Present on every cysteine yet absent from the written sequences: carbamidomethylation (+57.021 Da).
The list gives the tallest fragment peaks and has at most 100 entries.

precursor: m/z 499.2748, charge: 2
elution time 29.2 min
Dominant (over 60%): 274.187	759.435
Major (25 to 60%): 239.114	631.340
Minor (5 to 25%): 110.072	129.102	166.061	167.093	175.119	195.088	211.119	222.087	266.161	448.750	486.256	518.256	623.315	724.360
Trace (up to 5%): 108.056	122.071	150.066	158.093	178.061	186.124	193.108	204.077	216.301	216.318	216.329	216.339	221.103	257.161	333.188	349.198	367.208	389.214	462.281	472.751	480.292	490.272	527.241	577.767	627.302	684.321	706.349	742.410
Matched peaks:
m/z 110.072: imm(H)
m/z 158.093: y1-17
m/z 175.119: y1
m/z 211.119: a2
m/z 221.103: b2-18
m/z 239.114: b2
m/z 257.161: y2-17
m/z 266.161: int(HK)
m/z 274.187: y2
m/z 349.198: b3-18
m/z 367.208: b3
m/z 389.214: y3
m/z 448.750: y7(2+)
m/z 462.281: b4-18
m/z 480.292: b4
m/z 486.256: int(KLED)
m/z 490.272: p-18(2+)
m/z 518.256: y4
m/z 631.340: y5
m/z 706.349: b6-18
m/z 724.360: b6
m/z 742.410: y6-17
m/z 759.435: y6
Top candidate: THKLEDVR
Conf.: confident, 99%
Formula: C42H72N14O14
Theoretical neutral mass: 996.5352 Da
Precursor error: -0.2 ppm
Bond coverage: 7 of 7
Precursor neutral mass: 996.535 Da

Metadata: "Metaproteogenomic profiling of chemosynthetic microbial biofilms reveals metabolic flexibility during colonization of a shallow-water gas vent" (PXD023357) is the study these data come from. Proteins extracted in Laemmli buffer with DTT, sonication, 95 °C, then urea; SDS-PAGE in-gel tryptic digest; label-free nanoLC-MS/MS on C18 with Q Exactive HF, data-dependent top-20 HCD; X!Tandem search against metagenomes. Recorded for this sample: organism: microbial mat metagenome (Epsilon- and Gammaproteobacteria); material: filamentous microbial biofilm; setting: shallow-water marine gas vent, about 3 m depth; extract: total protein, Laemmli buffer and urea, in-gel trypsin digest; method: label-free nanoLC-MS/MS, C18, Q Exactive HF, data-dependent acquisition. Enzyme used for proteolysis: trypsin.